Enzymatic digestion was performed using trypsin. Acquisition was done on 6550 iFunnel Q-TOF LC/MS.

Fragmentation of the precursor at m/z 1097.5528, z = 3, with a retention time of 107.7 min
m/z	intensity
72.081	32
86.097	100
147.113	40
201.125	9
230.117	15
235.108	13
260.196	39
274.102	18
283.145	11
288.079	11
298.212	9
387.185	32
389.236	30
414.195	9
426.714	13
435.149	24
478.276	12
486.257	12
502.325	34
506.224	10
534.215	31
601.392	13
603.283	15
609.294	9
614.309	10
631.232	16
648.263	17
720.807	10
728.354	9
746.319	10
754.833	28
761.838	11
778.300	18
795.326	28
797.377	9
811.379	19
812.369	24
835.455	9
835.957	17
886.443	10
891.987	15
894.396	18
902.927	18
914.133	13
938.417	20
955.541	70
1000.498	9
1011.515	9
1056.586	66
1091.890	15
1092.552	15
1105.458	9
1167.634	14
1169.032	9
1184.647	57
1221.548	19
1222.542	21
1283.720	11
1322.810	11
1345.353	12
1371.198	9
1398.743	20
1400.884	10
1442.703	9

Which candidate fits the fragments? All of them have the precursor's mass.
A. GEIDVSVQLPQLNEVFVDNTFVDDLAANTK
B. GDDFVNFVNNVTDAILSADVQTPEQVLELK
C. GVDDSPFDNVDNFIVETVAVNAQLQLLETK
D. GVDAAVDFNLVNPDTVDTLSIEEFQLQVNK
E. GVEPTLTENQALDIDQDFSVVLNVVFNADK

Candidate B. Count the b and y ions that match: 1 for A, 20 for B, 1 for C, 2 for D and 1 for E.

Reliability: 99%
Fragment annotation: 147.113 (y(1)), 260.196 (y(2)), 389.236 (y(3)), 502.325 (y(4)), 601.392 (y(5)), 955.541 (y(8)), 478.276 (y(8)++), 1056.586 (y(9)), 1184.647 (y(10)), 1283.720 (y(11)), 1398.743 (y(12)), 835.455 (y(15)++), 891.987 (y(16)++), 288.079 (b(3)), 435.149 (b(4)), 534.215 (b(5)), 648.263 (b(6)), 795.326 (b(7)), 894.396 (b(8)), 1221.548 (b(11)), 1167.634 (y(10)-NH3), 631.232 (b(6)-NH3), 778.300 (b(7)-NH3), 1105.458 (b(10)-NH3), 506.224 (a(5)), 1091.890 (precursor-NH3+++), 201.125 (internal VT), 274.102 (internal SAD), 298.212 (internal AIL), 387.185 (internal VTDA), 414.195 (internal ADVQ), 72.081 (Imm-V), 86.097 (Imm-L/I), 835.957 (y(15)++ isotope), 1222.542 (b(11) isotope)